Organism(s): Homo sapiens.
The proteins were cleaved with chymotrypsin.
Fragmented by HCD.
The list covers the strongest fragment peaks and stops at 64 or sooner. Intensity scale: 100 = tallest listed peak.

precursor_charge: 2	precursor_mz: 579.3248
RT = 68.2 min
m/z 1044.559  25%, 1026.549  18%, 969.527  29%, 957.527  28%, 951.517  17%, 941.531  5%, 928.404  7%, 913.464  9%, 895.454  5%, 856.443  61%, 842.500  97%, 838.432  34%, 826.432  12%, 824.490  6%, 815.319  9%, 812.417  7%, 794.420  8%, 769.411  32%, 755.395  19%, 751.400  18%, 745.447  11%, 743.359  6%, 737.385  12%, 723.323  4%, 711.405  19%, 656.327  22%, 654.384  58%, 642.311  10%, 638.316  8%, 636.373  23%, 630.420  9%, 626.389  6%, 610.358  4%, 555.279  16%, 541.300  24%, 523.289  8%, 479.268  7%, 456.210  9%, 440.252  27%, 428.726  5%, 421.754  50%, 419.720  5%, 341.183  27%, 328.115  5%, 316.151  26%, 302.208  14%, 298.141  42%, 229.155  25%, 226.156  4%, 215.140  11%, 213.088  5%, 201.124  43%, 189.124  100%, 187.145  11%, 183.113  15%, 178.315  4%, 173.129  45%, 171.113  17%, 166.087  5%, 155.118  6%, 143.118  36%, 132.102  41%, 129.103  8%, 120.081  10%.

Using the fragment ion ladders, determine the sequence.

The neutral mass calculated from the precursor m/z 579.3248 and charge 2+ is 1156.635 Da.

y ions read from the C-terminal end; the starting point is water plus a proton (19.018):
y1 132.102: +113.084 = L/I
y2 189.124: +57.022 = G
y3 302.208: +113.084 = L/I
y(n) 630.420: +328.212 = a gap, not read here
y(n) 745.447: +115.027 = D
y(n) 842.500: +97.053 = P
y(n) 957.527: +115.027 = D
y(n) 1044.559: +87.032 = S
Gap from the last y ion to MH+: 113.08 = L/I

b ladder, starting at 1.007 for a proton, read from the N-terminus:
b2 201.124: +200.117 = possibly L/I + S, or T + V (order not shown)
b3 316.151: +115.027 = D
b(n) 656.327: +340.176 = a gap, not read here
b(n) 755.395: +99.068 = V
b(n) 856.443: +101.048 = T
b(n) 969.527: +113.084 = L/I
b(n) 1026.549: +57.022 = G
Gap from the last b ion to MH+ - H2O: 113.08 = L/I

Between the cleavages of b 656.327 and y 630.420, by the precursor mass: 128.10 = K

For the matched peptide, LSDPDKVTIGL, the calculated mass is 1156.634 Da. Telling L from I takes more than these masses.

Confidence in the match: 0.99
Ion assignments: y1 132.102, y2 189.124, y3 302.208, y6 630.420, y7 745.447, y8 842.500, y8^2+ 421.754, y9 957.527, y9^2+ 479.268, y10 1044.559, b2 201.124, b3 316.151, b6 656.327, b7 755.395, b8 856.443, b8^2+ 428.726, b9 969.527, b10 1026.549, y2-H2O 171.113, y8-H2O 824.490, b2-H2O 183.113, b3-H2O 298.141, b6-H2O 638.316, b7-H2O 737.385, b8-H2O 838.432, b8-H2O^2+ 419.720, b9-H2O 951.517, a2 173.129, a9 941.531, internal TI-CO 187.145, internal DP 213.088, internal TI 215.140, internal DPD 328.115, internal PDK 341.183, internal PDKV 440.252, internal DPDK 456.210, internal PDKVT 541.300, internal PDKVTI 654.384